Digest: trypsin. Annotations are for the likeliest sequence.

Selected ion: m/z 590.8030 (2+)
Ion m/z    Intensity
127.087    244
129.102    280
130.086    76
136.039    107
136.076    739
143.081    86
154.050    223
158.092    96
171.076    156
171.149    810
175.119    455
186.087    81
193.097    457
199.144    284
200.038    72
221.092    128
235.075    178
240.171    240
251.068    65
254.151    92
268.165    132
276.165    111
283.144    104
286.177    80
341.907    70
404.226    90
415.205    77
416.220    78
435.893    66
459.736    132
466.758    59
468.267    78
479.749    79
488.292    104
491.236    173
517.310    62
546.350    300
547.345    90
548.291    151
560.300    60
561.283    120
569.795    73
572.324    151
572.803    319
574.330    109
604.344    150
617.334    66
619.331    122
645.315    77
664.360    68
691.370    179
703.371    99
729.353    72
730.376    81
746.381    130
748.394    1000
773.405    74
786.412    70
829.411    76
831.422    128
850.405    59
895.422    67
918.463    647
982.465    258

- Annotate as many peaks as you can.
  175.119 [y1 +R] | 276.165 [y2 +T] | 404.226 [y3 +Q] | 517.310 [y4 +L] | 604.344 [y5 +S] | 691.370 [y6 +S] | 748.394 [y7 +G] | 895.422 [y8 +M[Oxidation]] | 982.465 [y9 +S] | 199.144 [b2 +VV] | 286.177 [b3 +S] | 158.092 [y1-17] | 918.463 [y9-64] | 268.165 [b3-18] | 415.205 [b4-18] | 171.149 [a2]

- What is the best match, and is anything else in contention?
  VVSM[Oxidation]GSSLQTR, 0.99

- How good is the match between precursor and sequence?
  The calculated m/z equals 590.8032; accordingly, the error equals -0.3 ppm.

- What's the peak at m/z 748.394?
  The ion y7 gives the peak at m/z 748.394; it corresponds to the last 7 residues (GSSLQTR), charge 1+.